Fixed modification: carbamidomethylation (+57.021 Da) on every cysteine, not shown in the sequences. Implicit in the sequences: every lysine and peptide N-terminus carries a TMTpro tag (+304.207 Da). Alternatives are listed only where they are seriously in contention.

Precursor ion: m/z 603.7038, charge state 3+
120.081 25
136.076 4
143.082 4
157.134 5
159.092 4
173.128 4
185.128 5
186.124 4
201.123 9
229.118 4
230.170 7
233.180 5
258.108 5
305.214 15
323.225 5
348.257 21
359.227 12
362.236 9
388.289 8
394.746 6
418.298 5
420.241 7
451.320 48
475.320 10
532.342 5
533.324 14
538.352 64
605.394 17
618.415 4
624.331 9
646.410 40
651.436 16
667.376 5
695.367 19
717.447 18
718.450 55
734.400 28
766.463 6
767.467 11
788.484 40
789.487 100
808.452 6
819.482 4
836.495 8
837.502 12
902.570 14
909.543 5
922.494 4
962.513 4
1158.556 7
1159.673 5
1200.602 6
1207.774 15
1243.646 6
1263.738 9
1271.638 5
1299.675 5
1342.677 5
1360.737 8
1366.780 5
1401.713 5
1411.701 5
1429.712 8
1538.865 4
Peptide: DILAAIAADLSK
P(correct): 99%
Formula: C69[13C]14H143N15[15N]4O24
Calculated monoisotopic mass: 1808.0904 Da
Share of listed intensity explained: 35%
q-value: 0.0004
Neutral mass: 1808.090 Da
Peak annotations: 451.320: y1; 538.352: y2; 651.436: y3; 766.463: y4; 837.502: y5; 420.241: b1; 533.324: b2; 646.410: b3; 717.447: b4; 788.484: b5; 819.482: y5-H2O; 618.415: a3; 258.108: int AAD; 305.214: cleaved tag

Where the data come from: Taxonomy: Rattus norvegicus. The proteins were cleaved with trypsin. Data were collected on Q Exactive HF.